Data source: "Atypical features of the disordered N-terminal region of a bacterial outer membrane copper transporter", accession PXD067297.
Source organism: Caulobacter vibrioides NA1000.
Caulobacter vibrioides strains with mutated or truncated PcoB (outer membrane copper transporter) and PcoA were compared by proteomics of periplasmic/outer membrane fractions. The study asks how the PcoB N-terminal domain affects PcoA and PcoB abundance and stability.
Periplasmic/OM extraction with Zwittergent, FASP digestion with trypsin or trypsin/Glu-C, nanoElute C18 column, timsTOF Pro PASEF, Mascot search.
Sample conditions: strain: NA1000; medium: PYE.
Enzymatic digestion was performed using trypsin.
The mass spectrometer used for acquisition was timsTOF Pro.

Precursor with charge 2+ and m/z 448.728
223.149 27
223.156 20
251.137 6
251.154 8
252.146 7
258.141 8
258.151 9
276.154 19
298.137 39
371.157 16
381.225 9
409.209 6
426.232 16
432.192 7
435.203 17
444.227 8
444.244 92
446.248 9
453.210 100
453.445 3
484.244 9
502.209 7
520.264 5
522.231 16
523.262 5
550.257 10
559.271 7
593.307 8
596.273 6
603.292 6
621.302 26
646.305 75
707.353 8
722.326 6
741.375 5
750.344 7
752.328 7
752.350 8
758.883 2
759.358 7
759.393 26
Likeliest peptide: HISDPAEK (0.99)
Modified residues: none
Bonds covered: 7 of 7
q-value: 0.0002
Protein match: 2-oxoglutarate dehydrogenase E1 component (sucA, A0A0H3C4B5)
Protein positions: 205-212
Ions assigned:
* 223.156 = a2
* 251.154 = b2
* 258.141 = y2-H2O
* 276.154 = y2
* 371.157 = int. SDPA
* 426.232 = y4-H2O
* 435.203 = b4-H2O
* 444.244 = y4
* 453.210 = b4
* 550.257 = b5
* 559.271 = y5
* 593.307 = a6
* 603.292 = b6-H2O
* 621.302 = b6
* 646.305 = y6
* 741.375 = y7-H2O
* 750.344 = b7
* 759.393 = y7